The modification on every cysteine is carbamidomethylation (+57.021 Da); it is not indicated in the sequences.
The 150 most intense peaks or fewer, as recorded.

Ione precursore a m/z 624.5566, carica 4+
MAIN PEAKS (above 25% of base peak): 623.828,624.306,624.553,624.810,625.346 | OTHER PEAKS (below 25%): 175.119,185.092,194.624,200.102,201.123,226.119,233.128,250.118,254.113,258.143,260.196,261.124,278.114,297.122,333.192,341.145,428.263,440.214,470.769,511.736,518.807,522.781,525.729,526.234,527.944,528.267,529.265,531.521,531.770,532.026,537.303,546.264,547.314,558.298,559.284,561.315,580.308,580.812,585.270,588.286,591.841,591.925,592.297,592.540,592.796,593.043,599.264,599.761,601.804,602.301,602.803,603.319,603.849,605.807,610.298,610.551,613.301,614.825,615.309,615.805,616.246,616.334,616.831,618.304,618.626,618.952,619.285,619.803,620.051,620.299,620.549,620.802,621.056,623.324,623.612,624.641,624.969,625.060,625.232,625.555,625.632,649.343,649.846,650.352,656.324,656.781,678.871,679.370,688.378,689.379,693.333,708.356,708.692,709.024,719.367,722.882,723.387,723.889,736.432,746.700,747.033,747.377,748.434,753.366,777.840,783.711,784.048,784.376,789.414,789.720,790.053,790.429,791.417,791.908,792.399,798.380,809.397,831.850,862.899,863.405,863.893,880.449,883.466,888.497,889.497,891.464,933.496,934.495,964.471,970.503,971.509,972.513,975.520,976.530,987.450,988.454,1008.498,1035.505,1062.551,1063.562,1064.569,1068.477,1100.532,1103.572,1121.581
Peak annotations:
m/z 175.119: y1 +R
m/z 428.263: y4 +PVG
m/z 470.769: y8²⁺
m/z 591.841: y10²⁺ +IE
m/z 649.343: y11²⁺ +D
m/z 722.882: y12²⁺ +F
m/z 791.417: y13²⁺ +H
m/z 527.944: y13³⁺
m/z 656.324: y16³⁺ +PQC
m/z 708.356: y17³⁺ +R
m/z 746.700: y18³⁺ +D
m/z 753.366: b7
m/z 525.729: b9²⁺ +CH
m/z 599.264: b10²⁺ +F
m/z 656.781: b11²⁺ +D
m/z 777.840: b13²⁺ +IE
m/z 619.803: precursor-H2O⁴⁺
m/z 620.051: precursor-NH3⁴⁺
m/z 624.306: precursor⁴⁺
m/z 526.234: b9²⁺ isotope
m/z 599.761: b10²⁺ isotope
m/z 620.299: precursor-NH3⁴⁺ isotope
m/z 620.549: precursor-NH3⁴⁺ 2nd isotope
m/z 620.802: precursor-NH3⁴⁺ 3rd isotope
m/z 624.553: precursor⁴⁺ isotope
m/z 649.846: y11²⁺ isotope
m/z 650.352: y11²⁺ 2nd isotope
m/z 708.692: y17³⁺ isotope
m/z 709.024: y17³⁺ 2nd isotope
m/z 723.387: y12²⁺ isotope
m/z 723.889: y12²⁺ 2nd isotope
m/z 747.033: y18³⁺ isotope
Ranked matches: {"GAQDRPQCHFDIEINREPVGR at M+1": "90%"}
Mods: only the fixed ones; Calculated monoisotopic mass: 2493.1931 Da; Species: Homo sapiens; Precursor neutral mass: 2494.197 Da (M+1 peak)
Likely also present: SPSSVTGNALWK (2+), giving b2 185.092, y2 333.192, y6 688.378, y8 888.497, y9 975.520, b11 1100.532

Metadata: The sample comes from Homo sapiens. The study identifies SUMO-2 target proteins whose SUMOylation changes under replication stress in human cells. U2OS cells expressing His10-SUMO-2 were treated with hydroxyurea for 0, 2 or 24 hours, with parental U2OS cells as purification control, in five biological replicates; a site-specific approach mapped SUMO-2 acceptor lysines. The sample: strain: U2OS; treatment: hydroxyurea; time: 24 h; extract: His10-SUMO-2 conjugate purification (denaturing). Proteolysis was carried out with trypsin. Peptides were fragmented with HCD.